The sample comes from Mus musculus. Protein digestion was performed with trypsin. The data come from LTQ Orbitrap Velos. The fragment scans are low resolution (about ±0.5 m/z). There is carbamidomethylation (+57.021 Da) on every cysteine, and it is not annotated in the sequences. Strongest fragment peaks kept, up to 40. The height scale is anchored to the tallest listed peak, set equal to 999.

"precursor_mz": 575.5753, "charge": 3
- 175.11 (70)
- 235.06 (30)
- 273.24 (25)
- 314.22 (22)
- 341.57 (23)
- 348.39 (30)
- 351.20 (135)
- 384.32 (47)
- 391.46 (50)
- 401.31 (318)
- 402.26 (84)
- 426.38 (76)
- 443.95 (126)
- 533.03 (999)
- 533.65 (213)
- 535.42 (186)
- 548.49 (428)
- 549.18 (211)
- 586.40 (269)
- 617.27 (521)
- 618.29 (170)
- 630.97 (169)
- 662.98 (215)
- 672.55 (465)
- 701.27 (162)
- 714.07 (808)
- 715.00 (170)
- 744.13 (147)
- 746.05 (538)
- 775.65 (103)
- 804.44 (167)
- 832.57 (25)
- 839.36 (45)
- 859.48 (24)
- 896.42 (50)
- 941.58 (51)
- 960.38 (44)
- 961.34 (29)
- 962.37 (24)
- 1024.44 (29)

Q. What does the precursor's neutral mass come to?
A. 1723.704 Da, the result of (m/z minus 1.00728) times 3.

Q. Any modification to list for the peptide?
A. Yes. The peptide carries the following: oxidation on M2 and oxidation on M3.

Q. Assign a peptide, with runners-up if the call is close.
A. SM(ox)M(ox)GDREGQHYPER
ID confidence: 0.99

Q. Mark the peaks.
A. {"175.11": "y_1", "401.31": "y_3", "701.27": "y_5", "351.20": "y_5(2+)", "443.95": "y_7(2+)", "586.40": "y_9(2+)", "391.46": "y_9(3+)", "672.55": "y_11(2+)", "746.05": "y_12(2+)", "235.06": "b_2", "839.36": "b_7", "896.42": "b_8", "1024.44": "b_9", "662.98": "b_11(2+)", "775.65": "b_13(2+)", "384.32": "y_3-NH3", "402.26": "y_3 13C"}

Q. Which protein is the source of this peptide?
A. Scaffold attachment factor B1 (Safb, D3YXK2), residues 792 to 805.

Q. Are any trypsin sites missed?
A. 1; cleavage was missed after R6.